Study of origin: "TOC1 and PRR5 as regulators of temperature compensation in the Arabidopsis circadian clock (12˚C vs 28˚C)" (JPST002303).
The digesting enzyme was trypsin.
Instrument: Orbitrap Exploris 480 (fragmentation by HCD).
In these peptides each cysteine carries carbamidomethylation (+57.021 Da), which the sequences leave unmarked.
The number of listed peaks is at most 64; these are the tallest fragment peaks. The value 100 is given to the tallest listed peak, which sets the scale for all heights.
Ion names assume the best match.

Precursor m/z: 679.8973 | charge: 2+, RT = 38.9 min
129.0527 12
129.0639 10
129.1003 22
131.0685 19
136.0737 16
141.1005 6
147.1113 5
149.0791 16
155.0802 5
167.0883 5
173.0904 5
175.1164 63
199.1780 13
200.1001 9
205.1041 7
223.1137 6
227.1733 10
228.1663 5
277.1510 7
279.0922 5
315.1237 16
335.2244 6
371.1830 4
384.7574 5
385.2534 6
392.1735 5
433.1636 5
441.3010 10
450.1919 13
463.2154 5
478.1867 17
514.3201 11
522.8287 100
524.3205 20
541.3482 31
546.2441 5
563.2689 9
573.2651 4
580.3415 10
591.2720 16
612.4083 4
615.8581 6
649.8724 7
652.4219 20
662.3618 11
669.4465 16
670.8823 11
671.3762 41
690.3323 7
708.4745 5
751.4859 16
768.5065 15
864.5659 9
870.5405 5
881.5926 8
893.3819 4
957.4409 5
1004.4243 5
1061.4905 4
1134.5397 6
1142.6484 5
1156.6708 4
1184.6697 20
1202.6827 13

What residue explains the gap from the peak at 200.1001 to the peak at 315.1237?
Observed 115.0236, residue mass 115.0269, matched to aspartate (D).

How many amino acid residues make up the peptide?
Residues: 12.

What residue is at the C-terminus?
R, that is, arginine.

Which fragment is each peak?
175.1164 y1 | 541.3482 y4 | 669.4465 y5 | 768.5065 y6 | 384.7574 y6++ | 881.5926 y7 | 441.3010 y7++ | 522.8287 y8++ | 580.3415 y9++ | 615.8581 y10++ | 129.0639 b2 | 200.1001 b3 | 315.1237 b4 | 478.1867 b5 | 591.2720 b6 | 690.3323 b7 | 1184.6697 b11 | 524.3205 y4-NH3 | 652.4219 y5-NH3 | 751.4859 y6-NH3 | 864.5659 y7-NH3 | 514.3201 y8-NH3++ | 1142.6484 y9-NH3 | 573.2651 b6-H2O | 450.1919 a5 | 1156.6708 a11 | 670.8823 precursor-H2O++ | 671.3762 precursor-NH3++ | 228.1663 internal VK | 277.1510 internal YL | 279.0922 internal DY | 392.1735 internal DYL | 463.2154 internal ADYL | 136.0737 Imm-Y

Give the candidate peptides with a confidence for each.
GAADYLVKPLRR
Confidence: very strong, 99%
Alternatives: n/a

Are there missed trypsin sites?
It contains 1, located after R11.

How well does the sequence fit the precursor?
Expected m/z 679.8988; deviation -2.2 ppm.